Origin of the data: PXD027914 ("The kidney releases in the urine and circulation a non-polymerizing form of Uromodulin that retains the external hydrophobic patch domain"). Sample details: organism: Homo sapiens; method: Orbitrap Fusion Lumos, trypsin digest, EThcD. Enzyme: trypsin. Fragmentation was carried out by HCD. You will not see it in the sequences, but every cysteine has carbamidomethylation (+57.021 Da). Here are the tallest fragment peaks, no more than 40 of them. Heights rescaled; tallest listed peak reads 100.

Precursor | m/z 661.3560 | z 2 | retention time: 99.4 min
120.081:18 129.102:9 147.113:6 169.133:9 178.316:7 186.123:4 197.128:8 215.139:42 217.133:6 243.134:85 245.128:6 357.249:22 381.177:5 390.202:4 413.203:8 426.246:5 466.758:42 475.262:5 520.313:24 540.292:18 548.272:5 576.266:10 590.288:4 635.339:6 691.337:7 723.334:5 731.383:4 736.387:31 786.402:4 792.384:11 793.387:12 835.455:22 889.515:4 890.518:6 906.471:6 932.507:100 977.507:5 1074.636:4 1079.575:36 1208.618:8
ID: IEFPVTDYPIK
Match confidence: 99%
Mods: none
Molecular formula: C64H96N12O18
Precursor mass error: +0.7 ppm
Share of listed intensity explained: 83%
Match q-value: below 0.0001
Order not shown by the fragments: P9-I10
Marked peaks:
120.081  imm. F
129.102  y1-H2O
147.113  y1
169.133  internal-PV-CO
197.128  internal-PV
215.139  a2
217.133  internal-FP-CO
243.134  b2
245.128  internal-FP
357.249  y3
390.202  b3
413.203  internal-PVTD
466.758  y8²⁺
520.313  y4
540.292  y9²⁺
576.266  internal-PVTDY
635.339  y5
736.387  y6
835.455  y7
932.507  y8
1079.575  y9
1208.618  y10